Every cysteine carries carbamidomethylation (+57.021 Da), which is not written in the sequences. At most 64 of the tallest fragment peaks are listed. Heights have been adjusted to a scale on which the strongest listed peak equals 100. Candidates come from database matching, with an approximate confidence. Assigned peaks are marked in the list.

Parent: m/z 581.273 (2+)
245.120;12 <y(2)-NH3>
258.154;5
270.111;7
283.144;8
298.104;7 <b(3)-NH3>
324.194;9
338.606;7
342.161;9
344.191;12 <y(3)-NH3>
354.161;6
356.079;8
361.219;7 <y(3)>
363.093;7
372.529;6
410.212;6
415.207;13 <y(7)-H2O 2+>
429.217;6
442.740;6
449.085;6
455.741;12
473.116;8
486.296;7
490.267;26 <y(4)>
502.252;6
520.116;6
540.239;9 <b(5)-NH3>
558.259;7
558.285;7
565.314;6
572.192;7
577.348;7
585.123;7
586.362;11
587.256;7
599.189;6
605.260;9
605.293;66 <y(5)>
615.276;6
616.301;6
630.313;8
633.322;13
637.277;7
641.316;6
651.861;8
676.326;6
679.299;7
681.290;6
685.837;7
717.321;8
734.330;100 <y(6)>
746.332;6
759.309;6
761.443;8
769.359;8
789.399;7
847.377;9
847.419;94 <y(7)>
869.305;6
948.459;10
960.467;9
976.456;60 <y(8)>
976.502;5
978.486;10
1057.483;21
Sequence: NAELEDEVSR - 0.99
Molecular formula: C46H76N14O21 | Monoisotopic mass: 1160.5309 Da | Cleavages seen: 6 of 9 | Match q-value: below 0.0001 | Source protein: Sporulation-specific protein 15 (spo15, Q10411) | Taxon: Schizosaccharomyces pombe | Neutral mass: 1160.531 Da | Order not shown by the fragments: N1-A2, V8-R10

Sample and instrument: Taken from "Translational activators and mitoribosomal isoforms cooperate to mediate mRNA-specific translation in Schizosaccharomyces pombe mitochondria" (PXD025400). Sample origin: Schizosaccharomyces pombe 927. The sample: material: mitochondria; extract: anti-cMyc immunoprecipitate. Digestion enzyme: trypsin. The instrument was timsTOF Pro.